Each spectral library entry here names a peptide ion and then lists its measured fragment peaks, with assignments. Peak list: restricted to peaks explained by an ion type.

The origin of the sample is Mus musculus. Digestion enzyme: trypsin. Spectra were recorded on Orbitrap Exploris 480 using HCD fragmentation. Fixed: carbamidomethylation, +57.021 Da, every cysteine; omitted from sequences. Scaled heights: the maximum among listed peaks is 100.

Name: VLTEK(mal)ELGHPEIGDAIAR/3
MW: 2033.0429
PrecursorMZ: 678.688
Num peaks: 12
110.072 50 H immonium
175.120 20 y1
185.165 59 a2
213.161 25 b2
430.280 14 y4
539.787 11 y10²⁺
602.330 18 y6
624.837 15 y12²⁺
689.365 13 y13²⁺
715.418 21 y7
941.505 100 y9
1135.593 22 y11
Confidence in the match: very strong, 99%

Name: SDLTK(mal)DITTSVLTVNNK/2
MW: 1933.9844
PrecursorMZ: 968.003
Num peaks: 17
129.102 31 y1-H2O
215.140 16 internal-LT
261.157 15 y2
316.150 36 b3
358.174 16 y3-NH3
375.200 62 y3
399.188 25 b4-H2O
417.199 38 b4
474.271 29 y4
575.316 80 y5
688.402 59 y6
787.465 16 y7
874.496 40 y8
975.548 44 y9
1076.603 100 y10
1189.685 36 y11
1304.708 70 y12
Confidence in the match: very strong, 99%

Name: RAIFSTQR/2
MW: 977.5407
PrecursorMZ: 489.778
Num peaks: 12
112.087 27 R-NH3 immonium
120.081 27 F immonium
157.109 11 y1-H2O
175.119 76 y1
303.177 20 y2
481.265 100 precursor-NH3²⁺
575.326 20 b5
638.323 18 y5
676.381 15 b6
751.407 22 y6
804.439 27 b7
822.450 44 y7
Confidence in the match: very strong, 99%

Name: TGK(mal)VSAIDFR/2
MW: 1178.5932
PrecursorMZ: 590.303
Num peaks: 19
120.081 4 F immonium
131.082 6 a2
158.093 3 y1-NH3
159.077 9 b2
175.119 8 y1
187.108 6 internal-VS
272.126 3 internal-GK(mal)
305.162 3 y2-NH3
311.172 5 y5²⁺
322.188 67 y2
373.172 15 b3
420.188 3 y3-NH3
437.213 7 y3
550.299 6 y4
621.336 15 y5
708.368 100 y6
789.420 2 y7-H2O
790.424 2 y7-H2O iso1
807.437 70 y7
Confidence in the match: very strong, 99%

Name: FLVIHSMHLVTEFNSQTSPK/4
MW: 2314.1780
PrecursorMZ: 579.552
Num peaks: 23
110.071 24 H immonium
120.081 100 F immonium
147.113 7 y1
233.165 26 a2
244.166 31 y2
261.160 23 b2
331.199 11 y3
360.232 9 b3
432.246 22 y4
483.255 21 b8²⁺
539.798 18 b9²⁺
543.280 10 y5-NH3
560.304 10 y5
589.335 10 b10²⁺
630.852 18 b11-H2O²⁺
639.856 7 b11²⁺
647.337 25 y6
695.375 10 b12-H2O²⁺
695.873 10 b12-H2O²⁺ iso1
704.377 15 b12²⁺
744.357 7 y7-NH3
761.380 12 y7
965.504 9 b8
Confidence in the match: very strong, 99%